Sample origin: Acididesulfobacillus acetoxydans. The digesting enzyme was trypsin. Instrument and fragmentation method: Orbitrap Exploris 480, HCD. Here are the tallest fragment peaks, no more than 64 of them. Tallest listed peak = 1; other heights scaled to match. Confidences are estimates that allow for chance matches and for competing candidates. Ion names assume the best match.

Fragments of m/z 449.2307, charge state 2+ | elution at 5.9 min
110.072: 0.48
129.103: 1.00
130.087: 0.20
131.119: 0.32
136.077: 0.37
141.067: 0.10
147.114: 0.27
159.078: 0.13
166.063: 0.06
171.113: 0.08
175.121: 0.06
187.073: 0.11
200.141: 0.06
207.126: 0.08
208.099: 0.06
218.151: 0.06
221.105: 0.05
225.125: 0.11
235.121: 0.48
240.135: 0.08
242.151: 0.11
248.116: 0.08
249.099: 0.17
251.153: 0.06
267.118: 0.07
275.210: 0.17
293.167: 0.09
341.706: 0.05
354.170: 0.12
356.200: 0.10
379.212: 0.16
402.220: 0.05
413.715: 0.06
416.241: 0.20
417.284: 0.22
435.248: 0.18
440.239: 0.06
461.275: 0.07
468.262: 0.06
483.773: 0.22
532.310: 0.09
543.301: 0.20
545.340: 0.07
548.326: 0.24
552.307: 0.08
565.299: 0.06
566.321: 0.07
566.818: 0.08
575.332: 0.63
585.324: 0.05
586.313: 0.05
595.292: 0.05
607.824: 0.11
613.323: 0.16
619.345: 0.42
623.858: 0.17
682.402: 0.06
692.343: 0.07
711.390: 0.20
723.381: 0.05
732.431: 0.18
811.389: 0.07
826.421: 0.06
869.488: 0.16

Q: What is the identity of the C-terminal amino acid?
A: Lysine, written K.

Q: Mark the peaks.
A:
y1 +K 147.114
y2 +A 218.151
y4 +AK 417.284
y5 +M 548.326
y6 +Y 711.390
y6(2+) 356.200
y7 +D 826.421
y7(2+) 413.715
b2 +AD 187.073
y1-H2O 129.103
y1-NH3 130.087
y2-H2O 200.141
a2 159.078
internal-MAKA 402.220
imm. Y 136.077

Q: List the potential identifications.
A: {"ADYMAKAK": 0.99}